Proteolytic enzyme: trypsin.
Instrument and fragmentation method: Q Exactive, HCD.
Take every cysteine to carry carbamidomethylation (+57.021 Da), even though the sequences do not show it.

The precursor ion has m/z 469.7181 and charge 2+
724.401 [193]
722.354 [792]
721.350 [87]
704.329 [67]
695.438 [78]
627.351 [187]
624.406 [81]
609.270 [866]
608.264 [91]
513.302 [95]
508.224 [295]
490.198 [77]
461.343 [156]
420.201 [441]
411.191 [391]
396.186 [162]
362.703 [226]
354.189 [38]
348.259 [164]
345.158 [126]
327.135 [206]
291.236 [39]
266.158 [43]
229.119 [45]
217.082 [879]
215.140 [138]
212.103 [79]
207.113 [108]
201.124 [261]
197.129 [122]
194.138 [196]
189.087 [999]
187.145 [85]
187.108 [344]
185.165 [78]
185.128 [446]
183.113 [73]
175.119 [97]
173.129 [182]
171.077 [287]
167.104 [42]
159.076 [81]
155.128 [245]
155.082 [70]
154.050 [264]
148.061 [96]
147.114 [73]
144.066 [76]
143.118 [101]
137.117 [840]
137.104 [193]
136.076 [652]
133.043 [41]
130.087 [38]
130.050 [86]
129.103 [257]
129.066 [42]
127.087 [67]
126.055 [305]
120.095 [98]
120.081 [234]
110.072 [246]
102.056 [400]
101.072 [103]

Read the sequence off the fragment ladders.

Precursor: m/z 469.7181; charge: 2+; neutral mass: 937.422 Da.

The y ions, taken from the C-terminus, build up from water plus a proton (19.018):
y1 185.128: +166.110 = R(+10.01)
y2 345.158: +160.030 = C(+57.02)
y3 508.224: +163.066 = Y
y4 609.270: +101.046 = T
y5 722.354: +113.084 = L/I
From the last y ion to the intact peptide (MH+): 216.07 = possibly D + T, or E + S

That gives <216.07>LTYCR(+10); these steps do not settle the rest. L stands for leucine or isoleucine, which have the same mass.

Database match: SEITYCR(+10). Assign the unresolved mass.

- SE: calculated 216.075, observed 216.07
Calculated mass 937.420 Da; observed 937.422 Da.

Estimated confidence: 99%
Fragment matches:
- 102.056: Imm-E
- 133.043: Imm-C(cam)
- 136.076: Imm-Y
- 185.128: y1
- 189.087: a2
- 217.082: b2
- 345.158: y2
- 508.224: y3
- 609.270: y4
- 722.354: y5